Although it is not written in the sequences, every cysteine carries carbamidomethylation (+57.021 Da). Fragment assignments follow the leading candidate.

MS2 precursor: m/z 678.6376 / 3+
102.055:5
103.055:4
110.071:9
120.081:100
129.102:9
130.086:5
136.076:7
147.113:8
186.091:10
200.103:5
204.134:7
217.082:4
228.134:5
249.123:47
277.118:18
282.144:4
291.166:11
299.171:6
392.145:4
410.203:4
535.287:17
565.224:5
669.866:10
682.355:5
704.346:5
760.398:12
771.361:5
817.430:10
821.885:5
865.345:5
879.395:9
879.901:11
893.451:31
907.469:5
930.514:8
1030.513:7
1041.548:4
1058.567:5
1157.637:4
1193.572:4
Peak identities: 147.113 is y1+ +K | 204.134 is y2+ +G | 291.166 is y3+ +S | 535.287 is y5+ +PF | 682.355 is y6+ +F | 893.451 is y8+ +PN | 1030.513 is y9+ +H | 1193.572 is y10+ +Y | 771.361 is y13++ +SNF | 821.885 is y14++ +T | 879.395 is y15++ +D | 277.118 is b2+ +FE | 392.145 is b3+ +D | 129.102 is y1-H2O+ | 130.086 is y1-NH3+ | 249.123 is a2+ | 217.082 is internal-DT | 102.055 is immonium E | 110.071 is immonium H | 120.081 is immonium F | 136.076 is immonium Y | 879.901 is y15++ isotope
Ranking:
#1 FEDTSNFYHPNFPFSGK	secure
Chemical formula: C96H124N22O28
Calculated monoisotopic mass: 2032.8955 Da
Mass error: -2.2 ppm
Source protein: Alpha-2-macroglobulin-like protein 1 (A2ML1, A8K2U0)
Position in protein: 344-360
Stretches of unproven order: F1-E2, S5-F7, P10-N11, P13-F14

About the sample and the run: The sample derives from Homo sapiens. Sample conditions: material: saliva; clinical group: healthy; fraction: 8. MS2 fragmentation method: HCD.